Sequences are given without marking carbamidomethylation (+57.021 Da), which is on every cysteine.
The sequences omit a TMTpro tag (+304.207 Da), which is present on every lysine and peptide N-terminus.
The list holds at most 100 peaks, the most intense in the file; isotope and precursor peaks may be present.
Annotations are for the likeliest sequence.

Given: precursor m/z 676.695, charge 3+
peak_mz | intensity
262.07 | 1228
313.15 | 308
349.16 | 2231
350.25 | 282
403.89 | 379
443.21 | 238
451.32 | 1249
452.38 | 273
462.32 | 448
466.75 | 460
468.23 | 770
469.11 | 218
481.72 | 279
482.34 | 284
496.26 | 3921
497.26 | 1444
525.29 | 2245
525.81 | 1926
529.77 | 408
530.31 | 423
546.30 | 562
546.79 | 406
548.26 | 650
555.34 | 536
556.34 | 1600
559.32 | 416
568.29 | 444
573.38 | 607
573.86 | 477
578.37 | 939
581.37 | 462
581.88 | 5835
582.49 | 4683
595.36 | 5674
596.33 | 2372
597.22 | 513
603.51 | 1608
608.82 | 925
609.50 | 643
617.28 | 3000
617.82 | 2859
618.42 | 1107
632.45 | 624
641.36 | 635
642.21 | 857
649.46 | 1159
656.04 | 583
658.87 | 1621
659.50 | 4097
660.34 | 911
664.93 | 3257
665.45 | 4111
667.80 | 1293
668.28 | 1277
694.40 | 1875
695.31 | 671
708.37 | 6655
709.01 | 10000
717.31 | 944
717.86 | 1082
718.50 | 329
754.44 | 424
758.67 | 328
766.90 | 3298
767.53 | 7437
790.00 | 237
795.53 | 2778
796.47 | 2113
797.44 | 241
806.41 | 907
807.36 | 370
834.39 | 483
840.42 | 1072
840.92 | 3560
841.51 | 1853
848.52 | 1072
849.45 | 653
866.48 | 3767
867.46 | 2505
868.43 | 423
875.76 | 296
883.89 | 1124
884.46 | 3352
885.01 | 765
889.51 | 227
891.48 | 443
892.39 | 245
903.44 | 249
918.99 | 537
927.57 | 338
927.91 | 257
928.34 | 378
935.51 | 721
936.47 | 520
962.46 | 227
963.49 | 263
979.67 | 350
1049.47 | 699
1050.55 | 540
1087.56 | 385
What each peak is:
ion	m/z
y2	262.07
y3	349.16
y4	496.26
y5	595.36
y6	694.40
y7	795.53
y8	866.48
y9	979.67
b2	578.37
b4	806.41
b5	935.51
b6	1049.47
b6^2	525.29
b7^2	581.88
b8^2	617.28
b11^2	766.90
b12^2	840.92
b13^2	884.46
y8-18	848.52
b9-18^2	658.87
b10-18^2	708.37
a3	649.46
y3 isotope	350.25
y4 isotope	497.26
y5 isotope	596.33
y6 isotope	695.31
b4 isotope	807.36
y8 isotope	867.46
b5 isotope	936.47
b6 isotope	1050.55
Candidates, best first:
1. SWVEENLATVVFSSR (99%)
Calculated monoisotopic mass: 2027.0648 Da; Bonds covered: 11 of 14; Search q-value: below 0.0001; Observed mass: 2027.063 Da; Order taken from the database: S1-W2, V3-E4, S14-R15

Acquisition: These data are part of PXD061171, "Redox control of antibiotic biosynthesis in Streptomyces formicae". Species of origin: Streptomyces formicae. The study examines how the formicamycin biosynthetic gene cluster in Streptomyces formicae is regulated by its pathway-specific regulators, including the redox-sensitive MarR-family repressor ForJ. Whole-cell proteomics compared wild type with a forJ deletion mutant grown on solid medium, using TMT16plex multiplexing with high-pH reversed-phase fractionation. Sample details: material: whole-cell biomass; medium: SFM agar; time: 5 days growth. Protein digestion was performed with trypsin. The measurements used Orbitrap Eclipse as the mass spectrometer and CID for fragmentation. Fragment m/z values are accurate only to about 0.5.